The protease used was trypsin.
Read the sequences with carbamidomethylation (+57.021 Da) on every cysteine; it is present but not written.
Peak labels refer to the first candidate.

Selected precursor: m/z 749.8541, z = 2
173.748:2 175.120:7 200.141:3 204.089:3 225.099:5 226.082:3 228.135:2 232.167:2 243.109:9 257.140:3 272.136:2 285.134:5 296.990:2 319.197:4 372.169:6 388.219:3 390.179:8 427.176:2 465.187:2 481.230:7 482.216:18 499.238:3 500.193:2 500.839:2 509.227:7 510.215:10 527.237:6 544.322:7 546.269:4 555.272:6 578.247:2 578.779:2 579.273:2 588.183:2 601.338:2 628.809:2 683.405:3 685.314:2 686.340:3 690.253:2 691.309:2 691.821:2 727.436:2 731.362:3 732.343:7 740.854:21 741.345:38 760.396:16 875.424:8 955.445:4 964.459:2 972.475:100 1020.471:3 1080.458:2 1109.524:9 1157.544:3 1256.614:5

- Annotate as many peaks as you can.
  y1 +R (175.12); y5 (544.32); y7 +SE (760.40); y8 +D (875.42); y9 +P (972.48); y10++ +H (555.27); y11 +F (1256.61); y11++ (628.81); b2 +QN (243.11); b3 +F (390.18); b4 +H (527.24); y2-NH3 (272.14); y9-NH3 (955.45); y10-H2O++ (546.27); b2-H2O (225.10); b2-NH3 (226.08); b3-H2O (372.17); b4-H2O (509.23); b4-NH3 (510.22); a4 (499.24); prec-H2O++ (740.85); prec-NH3++ (741.35); internal-IN-CO (200.14); internal-IN (228.14); internal-FH-CO (257.14); internal-FH (285.13)

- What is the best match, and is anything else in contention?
  QNFHPDSEAAINR [very high]

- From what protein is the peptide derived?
  Ferritin (FTMT, A0A8U0V3F9, Mustela putorius), residues 70 to 82.

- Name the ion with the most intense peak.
  The peak at m/z 972.475 belongs to y9, i.e. the last 9 residues (PDSEAAINR), charge 1+.

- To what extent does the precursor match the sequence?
  The m/z calculates to 749.8553, so the error is -1.6 ppm.

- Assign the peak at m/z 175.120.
  mz=175.120; ion=y1; description=the last residue (R), charge 1+